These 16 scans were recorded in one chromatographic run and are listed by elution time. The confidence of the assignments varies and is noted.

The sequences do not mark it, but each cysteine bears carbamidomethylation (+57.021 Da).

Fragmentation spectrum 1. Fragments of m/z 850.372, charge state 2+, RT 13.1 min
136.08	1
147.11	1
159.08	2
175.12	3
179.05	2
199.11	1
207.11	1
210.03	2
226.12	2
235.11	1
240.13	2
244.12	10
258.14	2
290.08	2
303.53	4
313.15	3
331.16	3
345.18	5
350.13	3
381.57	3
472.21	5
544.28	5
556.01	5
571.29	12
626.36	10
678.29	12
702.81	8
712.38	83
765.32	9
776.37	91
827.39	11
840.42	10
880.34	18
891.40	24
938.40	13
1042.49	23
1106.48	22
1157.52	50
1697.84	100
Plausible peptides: {"TAASFDSQDPASM(+15.99)QAR as its M+1 isotope": "90%"}
Mods: oxidation on M13
Precursor neutral mass: 1698.729 Da (M+1 peak)
Order not shown by the fragments: T1-S4, F5-D6, S7-Q8, P10-A15
Peak annotations:
175.12,y1
776.37,y7
891.40,y8
1106.48,y10
331.16,b4
544.28,y5-CH4SO
712.38,y7-CH4SO
1042.49,y10-CH4SO
1157.52,y11-CH4SO
226.12,b3-H2O
313.15,b4-H2O
350.13,int. SFD

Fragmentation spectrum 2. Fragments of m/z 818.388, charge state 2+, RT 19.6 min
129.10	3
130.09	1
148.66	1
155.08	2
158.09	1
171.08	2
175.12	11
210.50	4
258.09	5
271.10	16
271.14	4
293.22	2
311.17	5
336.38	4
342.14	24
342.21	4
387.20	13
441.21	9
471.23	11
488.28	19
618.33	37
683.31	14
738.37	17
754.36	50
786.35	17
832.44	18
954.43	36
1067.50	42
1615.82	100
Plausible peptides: {"(+27.99)-GGQAVQLSEDHVPDR": "70%"}
Precursor neutral mass: 1634.761 Da
Peak annotations:
175.12,y1
387.20,y3
954.43,y8
1067.50,y9
271.10,b3
342.14,b4
441.21,b5
158.09,y1-NH3
738.37,y13-H2O++

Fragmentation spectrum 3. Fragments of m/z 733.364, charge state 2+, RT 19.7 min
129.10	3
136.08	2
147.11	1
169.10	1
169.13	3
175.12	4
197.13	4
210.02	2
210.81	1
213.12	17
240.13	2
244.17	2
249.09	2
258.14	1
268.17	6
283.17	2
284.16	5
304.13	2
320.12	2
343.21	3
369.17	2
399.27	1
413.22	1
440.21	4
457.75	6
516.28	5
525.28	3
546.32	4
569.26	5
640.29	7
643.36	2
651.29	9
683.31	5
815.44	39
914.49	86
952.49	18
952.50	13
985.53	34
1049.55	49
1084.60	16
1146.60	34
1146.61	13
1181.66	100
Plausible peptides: {"(+27.99)-YGAPPHGGAGVGLER": "30%"}
Precursor neutral mass: 1464.713 Da
Peak annotations:
175.12,y1
815.44,y9
952.50,y10
1049.55,y11
525.28,y11++
1146.60,y12
249.09,b2
320.12,b3
651.29,b6
516.28,y11-H2O++
136.08,imm(Y)

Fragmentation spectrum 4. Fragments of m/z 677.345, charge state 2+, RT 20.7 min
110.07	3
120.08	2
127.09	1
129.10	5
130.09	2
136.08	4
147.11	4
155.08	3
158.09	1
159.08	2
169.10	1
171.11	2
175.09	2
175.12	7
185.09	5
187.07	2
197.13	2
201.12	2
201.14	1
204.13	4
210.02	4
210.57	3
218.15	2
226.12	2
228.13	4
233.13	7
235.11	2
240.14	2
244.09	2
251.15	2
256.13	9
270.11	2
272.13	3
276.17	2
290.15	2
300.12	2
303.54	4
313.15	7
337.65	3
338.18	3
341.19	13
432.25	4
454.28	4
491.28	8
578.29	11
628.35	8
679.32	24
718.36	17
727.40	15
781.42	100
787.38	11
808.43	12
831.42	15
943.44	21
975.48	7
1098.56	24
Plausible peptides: {"(+27.99)-VGAGPYPTEIHGK": "85%"}
Mods: formylation on the N-terminus
Precursor neutral mass: 1352.675 Da
Order not shown by the fragments: V1-G2, P5-Y6, P7-E9
Peak annotations:
147.11,y1
204.13,y2
341.19,y3
454.28,y4
781.42,y7
1098.56,y10
185.09,b2
256.13,b3
313.15,b4
129.10,y1-H2O
130.09,y1-NH3
228.13,a3
127.09,int. GP-CO
155.08,int. GP
226.12,int. AGP
251.15,int. IH
578.29,int. PTEIH
110.07,imm(H)
136.08,imm(Y)

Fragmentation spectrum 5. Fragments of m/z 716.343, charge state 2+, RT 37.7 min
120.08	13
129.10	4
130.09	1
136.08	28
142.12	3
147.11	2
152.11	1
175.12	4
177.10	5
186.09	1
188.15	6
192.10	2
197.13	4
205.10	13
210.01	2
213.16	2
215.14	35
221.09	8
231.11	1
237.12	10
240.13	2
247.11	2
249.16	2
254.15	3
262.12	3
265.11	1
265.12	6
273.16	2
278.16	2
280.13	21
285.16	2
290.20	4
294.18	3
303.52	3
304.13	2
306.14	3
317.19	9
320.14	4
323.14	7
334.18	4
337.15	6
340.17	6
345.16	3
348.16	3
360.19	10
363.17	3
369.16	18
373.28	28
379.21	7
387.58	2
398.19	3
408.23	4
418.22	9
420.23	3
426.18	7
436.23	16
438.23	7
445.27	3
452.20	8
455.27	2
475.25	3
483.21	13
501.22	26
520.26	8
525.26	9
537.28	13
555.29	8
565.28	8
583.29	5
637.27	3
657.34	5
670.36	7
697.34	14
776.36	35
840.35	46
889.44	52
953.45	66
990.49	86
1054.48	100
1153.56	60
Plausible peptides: {"LTYTLD(-18.01)AM(+15.99)SGSFK": "85%"}
Mods: dehydration on D6 and oxidation on M8
Precursor neutral mass: 1430.671 Da
Order not shown by the fragments: L1-T2, D6-M8, G10-S11
Peak annotations:
147.11,y1
294.18,y2
438.23,y4
525.26,y5
840.35,y8
953.45,y9
1054.48,y10
215.14,b2
129.10,y1-H2O
130.09,y1-NH3
420.23,y4-H2O
363.17,y7-H2O++
776.36,y8-CH4SO
889.44,y9-CH4SO
990.49,y10-CH4SO
1153.56,y11-CH4SO
197.13,b2-H2O
360.19,b3-H2O
120.08,imm(F)
136.08,imm(Y)

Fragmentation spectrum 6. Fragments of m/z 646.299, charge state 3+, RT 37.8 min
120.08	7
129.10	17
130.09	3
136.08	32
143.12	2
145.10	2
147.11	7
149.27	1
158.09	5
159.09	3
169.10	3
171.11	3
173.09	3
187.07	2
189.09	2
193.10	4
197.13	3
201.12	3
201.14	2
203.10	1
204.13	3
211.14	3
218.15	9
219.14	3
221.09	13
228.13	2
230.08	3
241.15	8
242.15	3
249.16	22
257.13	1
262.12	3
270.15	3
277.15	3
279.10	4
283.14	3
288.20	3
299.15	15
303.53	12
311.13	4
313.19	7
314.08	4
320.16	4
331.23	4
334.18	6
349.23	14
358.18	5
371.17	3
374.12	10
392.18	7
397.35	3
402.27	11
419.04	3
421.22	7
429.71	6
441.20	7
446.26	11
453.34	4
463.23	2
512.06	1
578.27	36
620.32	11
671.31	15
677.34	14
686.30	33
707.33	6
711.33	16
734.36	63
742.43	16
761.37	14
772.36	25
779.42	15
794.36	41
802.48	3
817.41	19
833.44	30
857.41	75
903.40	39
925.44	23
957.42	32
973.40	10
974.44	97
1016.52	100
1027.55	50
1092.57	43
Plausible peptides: {"(+27.99)-GVVHCVGGYM(+15.99)VGVGVSCR": "40%"}
Precursor neutral mass: 1935.875 Da
Peak annotations:
578.27,y5
677.34,y6
734.36,y7
421.22,b4
794.36,b8
957.42,b9
158.09,y1-NH3
313.19,int. VGVG
136.08,imm(Y)

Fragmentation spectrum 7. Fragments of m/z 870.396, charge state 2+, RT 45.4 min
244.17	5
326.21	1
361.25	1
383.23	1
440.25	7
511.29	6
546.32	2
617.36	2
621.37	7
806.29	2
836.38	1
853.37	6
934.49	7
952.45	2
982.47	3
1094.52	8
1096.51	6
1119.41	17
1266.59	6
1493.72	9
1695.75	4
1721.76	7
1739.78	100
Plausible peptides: {"(+27.99)-RCETACPTDFLSVR": "40%"}
Precursor neutral mass: 1738.777 Da
Peak annotations:
621.37,y5
934.49,y8
1094.52,y9
1266.59,y11
806.29,b6
1119.41,b9
1739.78,parent

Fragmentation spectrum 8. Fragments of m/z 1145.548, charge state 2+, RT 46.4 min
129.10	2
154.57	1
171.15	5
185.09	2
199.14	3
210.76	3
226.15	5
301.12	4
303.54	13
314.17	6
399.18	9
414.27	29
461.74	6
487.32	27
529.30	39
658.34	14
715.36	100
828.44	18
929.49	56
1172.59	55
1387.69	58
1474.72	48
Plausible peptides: {"VVDTTNDASSGAGWTIGEN(+0.98)GLPK": "99%"}
Mods: deamidation on N19
Precursor neutral mass: 2289.081 Da
Order not shown by the fragments: T4-A8, S10-A12, G13-W14, G20-K23
Peak annotations:
414.27,y4
529.30,y5
658.34,y6
715.36,y7
828.44,y8
929.49,y9
1172.59,y11
1387.69,y14
1474.72,y15
199.14,b2
314.17,b3
129.10,y1-H2O
226.15,y2-H2O
171.15,a2
301.12,int. NDA

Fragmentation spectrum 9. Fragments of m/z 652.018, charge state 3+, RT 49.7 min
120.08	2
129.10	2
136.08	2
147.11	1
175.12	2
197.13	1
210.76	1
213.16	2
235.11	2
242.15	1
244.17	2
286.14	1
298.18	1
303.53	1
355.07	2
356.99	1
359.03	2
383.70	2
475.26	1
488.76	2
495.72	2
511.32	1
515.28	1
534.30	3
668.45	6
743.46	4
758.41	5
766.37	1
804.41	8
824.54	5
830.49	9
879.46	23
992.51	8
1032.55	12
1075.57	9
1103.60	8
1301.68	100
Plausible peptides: unassigned
Precursor neutral mass: 1953.032 Da

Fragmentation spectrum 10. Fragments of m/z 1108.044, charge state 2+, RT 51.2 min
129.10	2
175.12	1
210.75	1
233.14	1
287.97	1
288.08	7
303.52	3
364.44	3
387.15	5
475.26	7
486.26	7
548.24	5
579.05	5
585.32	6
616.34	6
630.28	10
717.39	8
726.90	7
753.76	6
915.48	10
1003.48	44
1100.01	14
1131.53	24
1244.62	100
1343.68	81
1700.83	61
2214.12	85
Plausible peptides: {"(+27.99)-SDGVKDELVLQGNDLENVSR": "85%"}
Mods: formylation on the N-terminus
Precursor neutral mass: 2214.073 Da
Order not shown by the fragments: S1-G3, E7-L8, G12-D14, L15-E16, N17-S19
Peak annotations:
175.12,y1
475.26,y4
717.39,y6
1003.48,y9
1131.53,y10
1244.62,y11
1343.68,y12
1700.83,y15
288.08,b3
387.15,b4
630.28,b6
486.26,int. KDEL

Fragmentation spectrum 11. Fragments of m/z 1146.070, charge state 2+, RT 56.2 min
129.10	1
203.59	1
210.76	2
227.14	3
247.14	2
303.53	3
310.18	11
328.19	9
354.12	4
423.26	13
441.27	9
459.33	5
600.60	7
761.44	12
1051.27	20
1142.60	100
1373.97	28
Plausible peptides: {"(+27.99)-VVTIDSYEDVPENDEVALKK": "40%"}
Precursor neutral mass: 2290.125 Da
Peak annotations:
459.33,y4
1142.60,y10
227.14,b2
328.19,b3
441.27,b4
129.10,y1-H2O
310.18,b3-H2O
423.26,b4-H2O

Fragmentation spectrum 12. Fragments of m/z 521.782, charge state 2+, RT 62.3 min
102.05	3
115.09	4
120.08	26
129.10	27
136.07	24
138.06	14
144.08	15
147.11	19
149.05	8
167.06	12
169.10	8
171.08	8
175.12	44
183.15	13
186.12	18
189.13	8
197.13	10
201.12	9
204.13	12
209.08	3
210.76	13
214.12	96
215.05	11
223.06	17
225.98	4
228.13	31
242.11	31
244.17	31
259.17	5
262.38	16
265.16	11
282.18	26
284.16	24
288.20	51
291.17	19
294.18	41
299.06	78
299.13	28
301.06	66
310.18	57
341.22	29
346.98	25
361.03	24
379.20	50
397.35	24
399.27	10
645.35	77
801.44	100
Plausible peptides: {"(+27.99)-AAAGVLEDLR": "85%"}
Mods: formylation on the N-terminus
Precursor neutral mass: 1041.549 Da
Order not shown by the fragments: A1-A2, V5-D8
Peak annotations:
175.12,y1
288.20,y2
801.44,y7
171.08,b2
242.11,b3
299.13,b4
214.12,a3
228.13,int. AGV
341.22,int. AGVL
102.05,imm(E)

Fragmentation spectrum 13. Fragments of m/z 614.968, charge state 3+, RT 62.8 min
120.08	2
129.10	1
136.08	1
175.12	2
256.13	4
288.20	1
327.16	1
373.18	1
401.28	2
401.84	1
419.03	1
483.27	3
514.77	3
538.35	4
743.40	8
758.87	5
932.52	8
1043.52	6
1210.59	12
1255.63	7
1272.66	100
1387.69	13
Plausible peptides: {"(+27.99)-INAEDPFQNFRPGPGR": "40%"}
Precursor neutral mass: 1841.882 Da
Peak annotations:
175.12,y1
483.27,y5
514.77,y9++
1272.66,y11
1387.69,y12
758.87,y13++
256.13,b2
327.16,b3
1255.63,y11-NH3
120.08,imm(F)

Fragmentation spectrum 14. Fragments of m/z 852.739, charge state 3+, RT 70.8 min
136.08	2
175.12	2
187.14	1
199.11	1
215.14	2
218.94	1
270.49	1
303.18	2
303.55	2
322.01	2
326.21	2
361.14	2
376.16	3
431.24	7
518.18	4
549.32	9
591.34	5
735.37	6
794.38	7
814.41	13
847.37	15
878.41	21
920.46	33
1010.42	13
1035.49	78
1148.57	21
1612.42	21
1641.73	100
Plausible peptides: {"TICASQGEYIVDALN(+0.98)GQADFVGAR": "90%"}
Mods: deamidation on N15
Precursor neutral mass: 2555.195 Da
Order not shown by the fragments: T1-I2, C3-E8, I10-A13, G16-Q17, A18-D19, F20-V21, G22-A23
Peak annotations:
175.12,y1
303.18,y3
549.32,y5
735.37,y7
920.46,y9
1035.49,y10
1148.57,y11
215.14,b2
847.37,b8
1010.42,b9
187.14,a2
136.08,imm(Y)

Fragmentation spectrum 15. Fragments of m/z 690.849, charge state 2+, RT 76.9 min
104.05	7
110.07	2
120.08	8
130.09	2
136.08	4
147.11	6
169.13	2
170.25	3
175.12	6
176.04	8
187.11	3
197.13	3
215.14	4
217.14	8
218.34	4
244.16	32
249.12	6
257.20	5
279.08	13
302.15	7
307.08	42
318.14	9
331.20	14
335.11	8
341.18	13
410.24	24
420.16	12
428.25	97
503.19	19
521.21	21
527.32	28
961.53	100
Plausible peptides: {"(+27.99)-M(+15.99)MLTFSVVPSPK": "80%", "(+27.99)-MM(+15.99)LTFSVVPSPK": "10%"}
Precursor neutral mass: 1379.683 Da
Peak annotations for the leading candidate:
147.11,y1
244.16,y2
331.20,y3
428.25,y4
527.32,y5
961.53,y9
176.04,b1
307.08,b2
420.16,b3
521.21,b4
130.09,y1-NH3
410.24,y4-H2O
503.19,b4-H2O
279.08,a2
169.13,int. VP-CO
187.11,int. SV
197.13,int. VP
215.14,int. LT
249.12,int. TF
104.05,imm(M)
120.08,imm(F)

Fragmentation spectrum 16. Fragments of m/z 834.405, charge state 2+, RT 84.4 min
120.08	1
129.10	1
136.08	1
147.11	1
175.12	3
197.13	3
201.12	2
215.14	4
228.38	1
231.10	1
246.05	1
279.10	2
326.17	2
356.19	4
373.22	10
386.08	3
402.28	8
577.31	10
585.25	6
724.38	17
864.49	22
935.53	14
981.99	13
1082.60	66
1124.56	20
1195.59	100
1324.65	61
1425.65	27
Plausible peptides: {"ELTEAD(-18.01)GFVFGFPTR": "85%"}
Mods: dehydration on D6
Precursor neutral mass: 1666.795 Da
Order not shown by the fragments: E1-T3, D6-V9, G11-F12, P13-T14
Peak annotations:
175.12,y1
373.22,y3
577.31,y5
724.38,y6
1124.56,y10
1195.59,y11
1324.65,y12
356.19,y3-NH3
326.17,b3-H2O
215.14,a2
231.10,int. TE
120.08,imm(F)

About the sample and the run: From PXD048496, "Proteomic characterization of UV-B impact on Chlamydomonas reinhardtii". This one is from Chlamydomonas reinhardtii. Recorded for this sample: material: cells, membrane-enriched pellet; treatment: control (UV-B blocked); time: 16 h; medium: High Salt Medium. Enzyme: trypsin. Acquisition was done on Q Exactive HF.